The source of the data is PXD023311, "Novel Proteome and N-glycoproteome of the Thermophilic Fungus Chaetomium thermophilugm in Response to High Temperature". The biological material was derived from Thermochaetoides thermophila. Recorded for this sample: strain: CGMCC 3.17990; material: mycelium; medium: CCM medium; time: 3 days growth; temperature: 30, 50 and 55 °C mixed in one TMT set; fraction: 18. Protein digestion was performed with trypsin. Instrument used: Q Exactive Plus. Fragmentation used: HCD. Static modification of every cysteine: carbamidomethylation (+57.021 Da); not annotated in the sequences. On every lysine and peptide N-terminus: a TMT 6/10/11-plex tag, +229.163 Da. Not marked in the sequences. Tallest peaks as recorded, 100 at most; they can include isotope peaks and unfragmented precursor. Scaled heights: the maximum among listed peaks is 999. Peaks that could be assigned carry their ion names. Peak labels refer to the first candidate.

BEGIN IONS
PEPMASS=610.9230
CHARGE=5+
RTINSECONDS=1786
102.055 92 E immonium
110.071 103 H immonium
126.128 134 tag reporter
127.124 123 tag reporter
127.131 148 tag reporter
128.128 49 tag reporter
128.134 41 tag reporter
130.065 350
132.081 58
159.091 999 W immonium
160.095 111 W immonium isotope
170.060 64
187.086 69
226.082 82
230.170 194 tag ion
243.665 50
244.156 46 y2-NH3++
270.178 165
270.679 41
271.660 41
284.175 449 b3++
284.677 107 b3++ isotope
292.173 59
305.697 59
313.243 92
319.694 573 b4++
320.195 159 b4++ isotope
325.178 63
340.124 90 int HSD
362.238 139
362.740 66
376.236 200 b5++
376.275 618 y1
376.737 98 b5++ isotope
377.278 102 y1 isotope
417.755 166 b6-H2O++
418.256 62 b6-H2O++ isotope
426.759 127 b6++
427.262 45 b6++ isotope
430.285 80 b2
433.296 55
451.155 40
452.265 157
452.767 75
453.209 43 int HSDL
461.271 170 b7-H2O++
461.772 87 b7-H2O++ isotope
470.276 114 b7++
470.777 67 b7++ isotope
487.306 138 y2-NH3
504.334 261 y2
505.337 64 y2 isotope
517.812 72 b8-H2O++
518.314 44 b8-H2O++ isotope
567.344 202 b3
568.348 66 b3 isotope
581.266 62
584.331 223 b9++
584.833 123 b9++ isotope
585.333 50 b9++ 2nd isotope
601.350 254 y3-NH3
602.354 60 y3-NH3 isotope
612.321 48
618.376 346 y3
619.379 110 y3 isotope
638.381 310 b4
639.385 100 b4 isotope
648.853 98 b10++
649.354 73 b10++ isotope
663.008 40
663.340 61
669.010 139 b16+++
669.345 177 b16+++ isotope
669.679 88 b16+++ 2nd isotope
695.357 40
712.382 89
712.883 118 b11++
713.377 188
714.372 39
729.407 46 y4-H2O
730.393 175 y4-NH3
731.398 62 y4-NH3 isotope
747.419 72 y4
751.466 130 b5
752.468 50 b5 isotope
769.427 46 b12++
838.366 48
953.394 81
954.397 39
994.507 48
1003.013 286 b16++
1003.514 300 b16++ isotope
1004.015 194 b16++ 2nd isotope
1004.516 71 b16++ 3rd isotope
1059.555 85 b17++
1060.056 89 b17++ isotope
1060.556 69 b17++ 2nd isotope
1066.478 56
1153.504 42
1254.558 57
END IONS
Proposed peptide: LSHAITSLDEQLQHSDLWENQK
Probability: 99%
Other possibilities: none
PTMs: only the fixed ones; Monoisotopic mass: 3049.5875 Da; Error: -2.9 ppm; Intensity explained: 79%; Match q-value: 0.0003; Organism: Chaetomium thermophilum; Order not shown by the fragments: L1-S2, L8-D9, Q13-D16